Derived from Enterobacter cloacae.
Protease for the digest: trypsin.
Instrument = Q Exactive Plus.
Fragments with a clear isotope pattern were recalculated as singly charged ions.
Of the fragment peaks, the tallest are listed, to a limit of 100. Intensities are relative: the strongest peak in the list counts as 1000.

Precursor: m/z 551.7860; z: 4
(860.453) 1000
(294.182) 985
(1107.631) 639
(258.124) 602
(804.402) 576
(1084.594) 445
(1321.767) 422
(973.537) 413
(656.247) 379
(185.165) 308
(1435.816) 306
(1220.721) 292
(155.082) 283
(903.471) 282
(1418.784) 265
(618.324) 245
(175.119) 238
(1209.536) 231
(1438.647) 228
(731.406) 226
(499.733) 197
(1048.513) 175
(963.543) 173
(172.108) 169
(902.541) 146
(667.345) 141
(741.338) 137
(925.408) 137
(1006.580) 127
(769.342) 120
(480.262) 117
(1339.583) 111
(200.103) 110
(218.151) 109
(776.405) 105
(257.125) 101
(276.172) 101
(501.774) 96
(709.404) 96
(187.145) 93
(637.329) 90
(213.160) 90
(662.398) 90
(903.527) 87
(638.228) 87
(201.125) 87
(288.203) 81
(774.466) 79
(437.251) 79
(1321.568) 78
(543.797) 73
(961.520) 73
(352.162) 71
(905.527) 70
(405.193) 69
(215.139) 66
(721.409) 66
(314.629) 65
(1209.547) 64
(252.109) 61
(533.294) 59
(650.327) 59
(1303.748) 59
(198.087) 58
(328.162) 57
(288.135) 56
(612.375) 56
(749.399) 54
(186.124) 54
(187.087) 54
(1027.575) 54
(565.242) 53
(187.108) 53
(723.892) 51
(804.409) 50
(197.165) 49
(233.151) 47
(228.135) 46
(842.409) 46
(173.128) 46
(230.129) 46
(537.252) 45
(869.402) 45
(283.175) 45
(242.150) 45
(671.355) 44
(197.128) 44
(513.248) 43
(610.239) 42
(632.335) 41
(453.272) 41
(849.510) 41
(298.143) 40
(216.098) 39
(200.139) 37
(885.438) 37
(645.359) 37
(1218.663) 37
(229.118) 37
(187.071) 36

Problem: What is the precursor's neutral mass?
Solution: The expression (m/z − 1.00728) × 4 evaluates to 2203.115 Da.

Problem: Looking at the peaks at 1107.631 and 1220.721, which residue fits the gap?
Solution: Observed 113.090, residue mass 113.084, matched to leucine or isoleucine (L/I).

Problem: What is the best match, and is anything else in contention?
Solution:
#1 VDHGSC[Carbamidomethyl]INTLTTHRPSPLAK | firm

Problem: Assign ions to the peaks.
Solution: y10 at 1107.63, y12 at 1321.77, b6 at 656.25, y13 at 1435.82, y11 at 1220.72, y13-NH3 at 1418.78, y17+++ at 618.32, a7 at 741.34, y9 at 1006.58, b7 at 769.34, y2 at 218.15, y13-H2O++ at 709.40, b6-H2O at 638.23, y2-NH3 at 201.13, b3 at 352.16, y8 at 905.53, y12-H2O at 1303.75, y6 at 612.38, a2 at 187.11, y8++ at 453.27, y2-H2O at 200.14

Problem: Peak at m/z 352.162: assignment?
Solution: The ion observed at m/z 352.162 is b3. It represents the first 3 residues (VDH), charge 1+.

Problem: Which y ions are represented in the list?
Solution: y2, y6, y8, y9, y10, y11, y12, y13 and y17.

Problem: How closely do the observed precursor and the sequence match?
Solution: The m/z calculates to 551.7865, so the error is -0.9 ppm.